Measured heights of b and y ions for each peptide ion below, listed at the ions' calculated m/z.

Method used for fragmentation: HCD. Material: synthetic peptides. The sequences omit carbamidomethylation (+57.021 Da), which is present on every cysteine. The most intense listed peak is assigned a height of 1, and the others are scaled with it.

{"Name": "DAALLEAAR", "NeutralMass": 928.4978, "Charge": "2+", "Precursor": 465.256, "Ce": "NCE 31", "mz": [175.119,187.071,246.156,258.108,280.164,317.193,371.193,372.224,446.236,559.320,672.404,743.441], "intensity": [0.110,0.680,0.030,0.650,0.020,0.190,0.110,0.010,0.460,1.000,0.590,0.300], "ann": ["y(1)+","b(2)+","y(2)+","b(3)+","y(5)++","y(3)+","b(4)+","y(7)++","y(4)+","y(5)+","y(6)+","y(7)+"]}

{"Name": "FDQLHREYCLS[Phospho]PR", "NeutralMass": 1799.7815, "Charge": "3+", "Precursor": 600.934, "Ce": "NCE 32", "mz": [175.119,263.103,272.172,391.161,399.206,545.259,580.750,625.275,649.279,705.821,769.850,827.364,926.448,1089.511], "intensity": [0.260,0.120,1.000,0.200,0.060,0.070,0.070,0.110,0.080,0.060,0.170,0.110,0.060,0.050], "ann": ["y(1)+","b(2)+","y(2)+","b(3)+","b(6)++","b(8)++","y(8)++","b(9)++","y(9)++","y(10)++","y(11)++","y(12)++","b(7)+","b(8)+"]}

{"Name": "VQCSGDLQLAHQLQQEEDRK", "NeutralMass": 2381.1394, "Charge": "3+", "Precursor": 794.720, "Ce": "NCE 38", "mz": [147.113,228.134,303.214,388.165,418.241,547.283,655.826,676.326,691.345,747.887,804.385,811.916,868.458,918.439,925.971,932.443,954.482,997.998,1045.527,1078.013,1173.586,1310.645,1381.682,1494.766,1622.824], "intensity": [0.010,1.000,0.650,0.140,0.220,0.180,0.250,0.200,0.180,0.130,0.370,0.030,0.230,0.070,0.060,0.380,0.180,0.190,0.720,0.260,0.520,0.560,0.430,0.190,0.020], "ann": ["y(1)+","b(2)+","y(2)+","b(3)+","y(3)+","y(4)+","y(10)++","y(5)+","y(11)++","y(12)++","y(6)+","y(13)++","y(14)++","b(16)++","y(15)++","y(7)+","y(16)++","y(17)++","y(8)+","y(18)++","y(9)+","y(10)+","y(11)+","y(12)+","y(13)+"]}

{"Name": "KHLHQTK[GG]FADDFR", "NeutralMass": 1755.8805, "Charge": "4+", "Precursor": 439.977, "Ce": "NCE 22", "mz": [175.119,219.111,258.656,266.161,276.624,312.143,322.187,322.685,329.854,373.209,378.877,385.677,402.556,437.214,440.898,460.221,479.241,494.278,497.916,506.746,516.304,543.602,552.241,557.270,567.812,603.331,621.299,623.278,660.844,689.829,770.347], "intensity": [0.050,0.050,0.100,0.030,0.040,0.030,0.660,0.080,0.040,0.080,0.170,0.050,0.440,0.530,0.220,0.070,0.150,0.080,0.060,0.040,0.080,0.600,1.000,0.090,0.140,0.140,0.030,0.420,0.030,0.050,0.140], "ann": ["y(1)+","y(3)++","b(4)++","b(2)+","y(4)++","y(5)++","y(2)+","b(5)++","b(7)+++","b(6)++","b(8)+++","y(6)++","b(9)+++","y(3)+","b(10)+++","y(10)+++","b(11)+++","b(7)++","y(11)+++","y(7)++","b(4)+","y(12)+++","y(4)+","y(8)++","b(8)++","b(9)++","y(9)++","y(5)+","b(10)++","y(10)++","y(6)+"]}

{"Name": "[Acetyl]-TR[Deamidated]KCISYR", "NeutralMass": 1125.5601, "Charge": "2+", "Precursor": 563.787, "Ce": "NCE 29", "mz": [175.119,301.151,338.182,413.716,425.214,492.258,538.298,589.276,698.329,826.424,983.509], "intensity": [0.130,0.020,0.070,0.620,0.290,0.190,0.210,0.020,1.000,0.980,0.050], "ann": ["y(1)+","b(2)+","y(2)+","y(6)++","y(3)+","y(7)++","y(4)+","b(4)+","y(5)+","y(6)+","y(7)+"]}

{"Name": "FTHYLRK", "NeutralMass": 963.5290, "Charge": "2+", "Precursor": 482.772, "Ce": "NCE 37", "mz": [147.113,249.123,303.214,358.714,386.182,409.238,416.298,549.246,579.361,716.420,817.468], "intensity": [0.130,0.040,0.050,0.690,0.060,0.170,0.290,0.020,1.000,0.450,0.130], "ann": ["y(1)+","b(2)+","y(2)+","y(5)++","b(3)+","y(6)++","y(3)+","b(4)+","y(4)+","y(5)+","y(6)+"]}